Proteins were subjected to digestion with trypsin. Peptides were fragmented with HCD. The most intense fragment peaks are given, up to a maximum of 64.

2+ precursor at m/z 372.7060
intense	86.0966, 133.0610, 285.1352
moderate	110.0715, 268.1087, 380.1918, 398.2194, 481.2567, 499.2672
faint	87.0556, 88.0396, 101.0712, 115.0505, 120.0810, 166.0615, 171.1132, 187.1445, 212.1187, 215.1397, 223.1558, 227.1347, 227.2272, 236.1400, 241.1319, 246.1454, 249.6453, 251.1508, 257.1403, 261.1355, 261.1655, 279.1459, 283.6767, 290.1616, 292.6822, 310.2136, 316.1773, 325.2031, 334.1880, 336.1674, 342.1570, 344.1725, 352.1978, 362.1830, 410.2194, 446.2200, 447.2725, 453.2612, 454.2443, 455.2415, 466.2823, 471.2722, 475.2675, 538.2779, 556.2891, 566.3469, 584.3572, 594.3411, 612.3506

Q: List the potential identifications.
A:
1) FHLTIGG - 85%

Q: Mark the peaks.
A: {"86.0966": "imm L/I", "110.0715": "imm H", "115.0505": "y2-H2O", "120.0810": "imm F", "133.0610": "y2", "171.1132": "internal IG", "187.1445": "internal LT-CO", "215.1397": "internal LT", "223.1558": "internal HL-CO", "241.1319": "b4-H2O 2+", "246.1454": "y3", "251.1508": "internal HL", "257.1403": "a2", "285.1352": "b2", "334.1880": "internal HLT-H2O", "352.1978": "internal HLT", "398.2194": "b3", "471.2722": "a4", "481.2567": "b4-H2O", "499.2672": "b4", "584.3572": "a5", "594.3411": "b5-H2O", "612.3506": "b5"}